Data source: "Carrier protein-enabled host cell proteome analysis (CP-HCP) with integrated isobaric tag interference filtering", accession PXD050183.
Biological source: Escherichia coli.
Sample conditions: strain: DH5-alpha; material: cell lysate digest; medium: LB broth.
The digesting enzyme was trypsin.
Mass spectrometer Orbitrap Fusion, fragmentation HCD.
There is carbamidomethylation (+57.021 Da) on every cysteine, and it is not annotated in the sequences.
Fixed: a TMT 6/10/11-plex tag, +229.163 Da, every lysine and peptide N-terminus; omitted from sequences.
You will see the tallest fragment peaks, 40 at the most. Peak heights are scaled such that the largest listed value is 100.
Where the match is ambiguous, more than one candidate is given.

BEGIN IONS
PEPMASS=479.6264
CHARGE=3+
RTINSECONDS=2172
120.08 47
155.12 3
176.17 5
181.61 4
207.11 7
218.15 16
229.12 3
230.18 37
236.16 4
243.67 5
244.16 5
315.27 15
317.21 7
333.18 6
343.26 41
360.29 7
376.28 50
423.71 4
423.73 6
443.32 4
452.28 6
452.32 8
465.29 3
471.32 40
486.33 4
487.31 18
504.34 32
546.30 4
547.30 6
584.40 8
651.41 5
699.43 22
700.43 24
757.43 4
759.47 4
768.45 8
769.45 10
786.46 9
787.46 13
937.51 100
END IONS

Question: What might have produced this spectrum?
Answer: IQLDSFQK
Conf.: 99%

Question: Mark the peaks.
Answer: 120.08 immonium F; 244.16 y2-NH3²⁺; 315.27 a1; 343.26 b1; 376.28 y1; 443.32 a2; 471.32 b2; 486.33 y2-H2O; 487.31 y2-NH3; 504.34 y2; 584.40 b3; 651.41 y3; 699.43 b4; 768.45 b5-H2O; 786.46 b5

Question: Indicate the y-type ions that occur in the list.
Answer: y1, y2 and y3.

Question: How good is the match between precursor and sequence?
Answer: Compared with the calculated m/z (479.6220), the error amounts to +9.3 ppm.